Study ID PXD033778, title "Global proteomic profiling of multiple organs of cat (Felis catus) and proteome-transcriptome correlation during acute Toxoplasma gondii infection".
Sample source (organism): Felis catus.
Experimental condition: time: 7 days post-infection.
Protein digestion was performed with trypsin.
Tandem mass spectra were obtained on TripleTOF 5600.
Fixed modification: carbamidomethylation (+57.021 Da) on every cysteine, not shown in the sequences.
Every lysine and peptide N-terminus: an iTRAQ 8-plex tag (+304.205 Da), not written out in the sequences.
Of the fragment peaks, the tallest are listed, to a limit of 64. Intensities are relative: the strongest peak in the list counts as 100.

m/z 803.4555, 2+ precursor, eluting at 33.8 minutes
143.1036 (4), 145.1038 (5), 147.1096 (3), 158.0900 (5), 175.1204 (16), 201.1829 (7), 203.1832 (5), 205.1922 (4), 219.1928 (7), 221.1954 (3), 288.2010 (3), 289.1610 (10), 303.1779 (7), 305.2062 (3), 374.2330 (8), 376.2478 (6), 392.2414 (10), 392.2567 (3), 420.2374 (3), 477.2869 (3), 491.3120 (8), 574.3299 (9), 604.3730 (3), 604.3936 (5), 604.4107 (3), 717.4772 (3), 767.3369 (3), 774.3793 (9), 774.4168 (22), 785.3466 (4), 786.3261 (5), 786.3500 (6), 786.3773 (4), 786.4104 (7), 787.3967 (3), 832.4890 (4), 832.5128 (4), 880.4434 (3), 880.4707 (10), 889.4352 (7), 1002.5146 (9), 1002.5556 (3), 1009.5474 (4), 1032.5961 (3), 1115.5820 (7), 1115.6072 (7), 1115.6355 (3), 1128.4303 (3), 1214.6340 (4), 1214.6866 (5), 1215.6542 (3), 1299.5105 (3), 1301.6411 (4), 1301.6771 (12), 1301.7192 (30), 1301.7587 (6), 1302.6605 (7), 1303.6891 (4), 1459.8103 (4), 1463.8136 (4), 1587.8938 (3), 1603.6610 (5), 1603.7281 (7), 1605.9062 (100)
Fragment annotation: 175.1204 [y1 +R], 288.2010 [y2 +L], 574.3299 [y5 +TGQ], 774.4168 [y7 +AE], 889.4352 [y8 +D], 1002.5146 [y9 +L], 1115.6072 [y10 +L], 1214.6866 [y11 +V], 392.2414 [b1 +S], 491.3120 [b2 +V], 604.3936 [b3 +L], 717.4772 [b4 +L], 832.5128 [b5 +D], 1032.5961 [b7 +AE], 158.0900 [y1-NH3], 1115.6355 [b8-H2O], 1301.6771 [b10-NH3], 1605.9062 [parent]
Top hit: SVLLDAETGQLR, 99%
Chemical formula: C62[13C]7H120N19[15N]O23; Explained intensity: 48%; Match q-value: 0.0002; From protein: Phospholipase B-like (PLBD2, A0ABI7XRM0); Measured neutral mass: 1604.896 Da